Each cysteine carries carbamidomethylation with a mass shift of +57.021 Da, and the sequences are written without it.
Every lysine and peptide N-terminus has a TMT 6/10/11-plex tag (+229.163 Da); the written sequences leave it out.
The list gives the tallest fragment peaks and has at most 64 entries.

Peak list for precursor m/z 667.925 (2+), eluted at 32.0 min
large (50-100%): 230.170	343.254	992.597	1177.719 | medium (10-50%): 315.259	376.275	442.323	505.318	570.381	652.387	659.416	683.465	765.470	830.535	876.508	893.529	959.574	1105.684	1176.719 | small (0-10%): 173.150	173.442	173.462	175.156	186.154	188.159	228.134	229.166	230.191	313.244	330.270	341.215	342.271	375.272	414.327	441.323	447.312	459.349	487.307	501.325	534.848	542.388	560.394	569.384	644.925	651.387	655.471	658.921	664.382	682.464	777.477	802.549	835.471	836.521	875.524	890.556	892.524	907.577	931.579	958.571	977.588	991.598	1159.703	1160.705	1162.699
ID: IVQLFEK
Certainty: low
Not ruled out: LVQLFEK, low
Measured neutral mass: 1333.835 Da
Identified fragments (first sequence):
int VQ: 228.13
tag ion: 230.17
a1: 315.26
int VQL: 341.22
b1: 343.25
y1: 376.28
a2: 414.33
b2: 442.32
y2-H2O: 487.31
y2: 505.32
a3: 542.39
b3: 570.38
y3: 652.39
a4: 655.47
precursor-H2O²⁺: 658.92
precursor-NH3²⁺: 659.42
b4: 683.47
y4: 765.47
b5: 830.54
y5-H2O: 875.52
y5-NH3: 876.51
y5: 893.53
a6: 931.58
b6: 959.57
y6: 992.60

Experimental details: organism=Arabidopsis thaliana. Sample conditions: material: seedling. The peptides come from proteins digested with trypsin. Data were collected with HCD fragmentation on Q Exactive.